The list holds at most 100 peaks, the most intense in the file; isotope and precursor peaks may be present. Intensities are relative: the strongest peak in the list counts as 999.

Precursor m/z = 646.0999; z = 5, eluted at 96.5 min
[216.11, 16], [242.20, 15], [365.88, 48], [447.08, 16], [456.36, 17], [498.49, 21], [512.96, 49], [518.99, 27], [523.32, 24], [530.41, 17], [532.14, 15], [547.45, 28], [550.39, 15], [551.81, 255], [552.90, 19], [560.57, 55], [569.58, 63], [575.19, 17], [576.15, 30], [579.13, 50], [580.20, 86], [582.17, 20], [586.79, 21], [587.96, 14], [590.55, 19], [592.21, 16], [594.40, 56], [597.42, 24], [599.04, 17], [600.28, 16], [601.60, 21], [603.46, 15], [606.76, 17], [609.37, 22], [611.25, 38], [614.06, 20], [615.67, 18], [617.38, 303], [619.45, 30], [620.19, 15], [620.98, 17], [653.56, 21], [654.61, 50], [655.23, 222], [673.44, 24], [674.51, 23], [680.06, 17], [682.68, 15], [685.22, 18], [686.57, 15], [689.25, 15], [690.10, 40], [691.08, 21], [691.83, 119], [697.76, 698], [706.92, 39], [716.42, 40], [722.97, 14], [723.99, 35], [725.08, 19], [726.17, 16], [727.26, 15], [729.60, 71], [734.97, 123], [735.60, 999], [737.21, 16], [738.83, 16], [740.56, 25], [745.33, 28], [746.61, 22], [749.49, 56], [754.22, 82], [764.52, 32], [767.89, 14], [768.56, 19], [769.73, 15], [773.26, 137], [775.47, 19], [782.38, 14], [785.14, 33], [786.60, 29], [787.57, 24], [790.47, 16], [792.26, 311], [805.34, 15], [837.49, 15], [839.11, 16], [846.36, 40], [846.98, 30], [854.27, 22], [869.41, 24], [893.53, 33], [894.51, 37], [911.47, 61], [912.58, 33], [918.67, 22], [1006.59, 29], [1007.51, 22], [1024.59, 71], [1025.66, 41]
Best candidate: NTDGSTDYGILQINSRWWC[+57.0215]NDGRTPGSR
Chance of being right: 0.99
Modifications: carbamidomethylation on C19
Formula: C135H204N44O47S
Theoretical neutral mass: 3225.4646 Da
Protein: Lysozyme C (LYZ, P00698)
Location: 64-91
Species: Gallus gallus
Stretches of unproven order: N1-T6, D7-Y8, Q12-I13, N14-G22, R23-R28
Peak assignments: 697.76: y17+++, 617.38: y15+++, 734.97: y18+++, 911.47: b9+, 912.58: b9+ iso1, 576.15: b6+, 673.44: y6+, 854.27: b8+

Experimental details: The sample comes from Gallus gallus. Sample conditions: strain: Lohmann Tradition laying hens; material: egg vitelline membrane; time: 0 days (freshly laid); treatment: none (freshly laid). Protein cleavage by trypsin. MS used: LTQ Orbitrap Velos. Expect fragment mass errors of up to 0.5 m/z.